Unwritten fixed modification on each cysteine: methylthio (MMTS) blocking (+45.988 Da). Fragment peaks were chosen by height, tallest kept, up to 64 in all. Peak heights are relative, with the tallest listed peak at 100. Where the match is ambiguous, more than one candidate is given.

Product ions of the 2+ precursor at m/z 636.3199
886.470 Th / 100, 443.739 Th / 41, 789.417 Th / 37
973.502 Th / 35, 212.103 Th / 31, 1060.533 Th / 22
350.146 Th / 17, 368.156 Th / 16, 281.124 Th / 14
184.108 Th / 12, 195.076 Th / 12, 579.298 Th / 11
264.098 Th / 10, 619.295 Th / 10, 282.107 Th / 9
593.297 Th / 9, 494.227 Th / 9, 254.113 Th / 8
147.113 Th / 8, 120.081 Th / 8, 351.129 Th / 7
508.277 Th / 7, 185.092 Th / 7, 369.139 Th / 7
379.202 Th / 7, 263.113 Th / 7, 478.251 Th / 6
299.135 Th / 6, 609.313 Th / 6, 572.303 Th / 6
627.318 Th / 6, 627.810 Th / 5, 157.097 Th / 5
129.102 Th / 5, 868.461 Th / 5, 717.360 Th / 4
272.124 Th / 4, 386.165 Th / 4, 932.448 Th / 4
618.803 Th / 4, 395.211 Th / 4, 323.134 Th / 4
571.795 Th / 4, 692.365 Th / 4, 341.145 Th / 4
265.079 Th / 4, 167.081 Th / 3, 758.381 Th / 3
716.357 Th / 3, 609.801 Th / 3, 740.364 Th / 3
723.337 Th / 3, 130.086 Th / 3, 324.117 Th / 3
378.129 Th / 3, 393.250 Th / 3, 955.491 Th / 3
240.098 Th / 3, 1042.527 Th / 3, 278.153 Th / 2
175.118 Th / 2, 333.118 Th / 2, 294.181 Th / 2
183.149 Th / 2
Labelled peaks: 129.102 y1-18, 130.086 y1-17, 147.113 y1, 157.097 internal PS-28, 167.081 internal PS-18, 184.108 a2, 185.092 internal PS, 195.076 b2-17, 212.103 b2, 254.113 internal PSS-18, 272.124 internal PSS, 278.153 y2, 281.124 b3-18, 282.107 b3-17, 294.181 internal PPV, 299.135 b3, 368.156 b4-18, 369.139 b4-17, 379.202 y3, 386.165 b4, 393.250 internal PPVV, 395.211 y7(2+), 443.739 y8(2+), 478.251 y9-18(2+), 494.227 y4, 508.277 internal PPVVD, 579.298 y11(2+), 593.297 y5, 627.318 precursor-18(2+), 627.810 precursor-17(2+), 692.365 y6, 789.417 y7, 868.461 y8-18, 886.470 y8, 955.491 y9-18, 973.502 y9, 1042.527 y10-18, 1060.533 y10
Shortlist: {"NPSSPPVVDTMK": "99%"}
Intensity explained: 79%
Bonds covered: 11 of 11
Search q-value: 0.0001
Order taken from the database: none

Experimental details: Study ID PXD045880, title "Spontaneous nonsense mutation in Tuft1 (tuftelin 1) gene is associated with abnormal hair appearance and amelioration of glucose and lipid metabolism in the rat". Source species: Rattus norvegicus. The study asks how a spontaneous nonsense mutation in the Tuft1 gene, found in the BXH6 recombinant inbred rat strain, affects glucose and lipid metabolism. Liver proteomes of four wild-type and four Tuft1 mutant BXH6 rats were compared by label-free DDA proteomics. Conditions of this sample: strain: BXH6 recombinant inbred; material: liver; genotype: Tuft1 nonsense mutant. The peptides result from digestion with trypsin. The instrument in this experiment was Orbitrap Exploris 480; ions were fragmented by HCD.